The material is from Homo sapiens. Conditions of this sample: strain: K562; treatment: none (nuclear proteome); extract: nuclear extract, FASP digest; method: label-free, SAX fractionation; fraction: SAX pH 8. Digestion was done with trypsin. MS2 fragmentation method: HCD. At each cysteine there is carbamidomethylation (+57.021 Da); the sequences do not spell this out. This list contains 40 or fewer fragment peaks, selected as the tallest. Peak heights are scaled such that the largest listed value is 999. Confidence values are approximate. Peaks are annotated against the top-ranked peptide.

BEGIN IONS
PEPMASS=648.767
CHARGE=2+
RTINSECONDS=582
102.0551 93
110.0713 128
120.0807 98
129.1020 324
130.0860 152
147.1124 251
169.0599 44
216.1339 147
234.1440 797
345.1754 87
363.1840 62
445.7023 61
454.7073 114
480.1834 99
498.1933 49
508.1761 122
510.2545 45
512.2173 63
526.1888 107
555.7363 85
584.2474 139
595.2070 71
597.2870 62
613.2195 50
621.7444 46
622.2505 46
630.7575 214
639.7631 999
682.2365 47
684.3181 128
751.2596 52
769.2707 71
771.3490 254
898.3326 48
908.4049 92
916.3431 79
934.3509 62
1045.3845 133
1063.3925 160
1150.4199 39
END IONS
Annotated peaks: 147.1124 y1 +K | 234.1440 y2 +S | 363.1840 y3 +E | 510.2545 y4 +F | 597.2870 y5 +S | 684.3181 y6 +S | 771.3490 y7 +S | 908.4049 y8 +H | 454.7073 y8++ | 512.2173 y9++ +D | 555.7363 y10++ +S | 584.2474 y11++ +G | 526.1888 b5 | 613.2195 b6 +S | 934.3509 b9 +SSF | 1063.3925 b10 +E | 1150.4199 b11 +S | 129.1020 y1-H2O | 130.0860 y1-NH3 | 216.1339 y2-H2O | 345.1754 y3-H2O | 445.7023 y8-H2O++ | 169.0599 b2-H2O | 508.1761 b5-H2O | 595.2070 b6-H2O | 682.2365 b7-H2O | 769.2707 b8-H2O | 916.3431 b9-H2O | 1045.3845 b10-H2O | 102.0551 a1 | 498.1933 a5 | 639.7631 parent-H2O++ | 110.0713 imm(H) | 120.0807 imm(F)
Putative peptide: EGSDHSSSFESK
Estimated confidence: 99%
Chemical formula: C52H77N15O24; Backbone bonds with an ion: 11 of 11; Source protein: PHD finger protein 3 (PHF3, Q92576); Location: 700-711; Order not shown by the fragments: none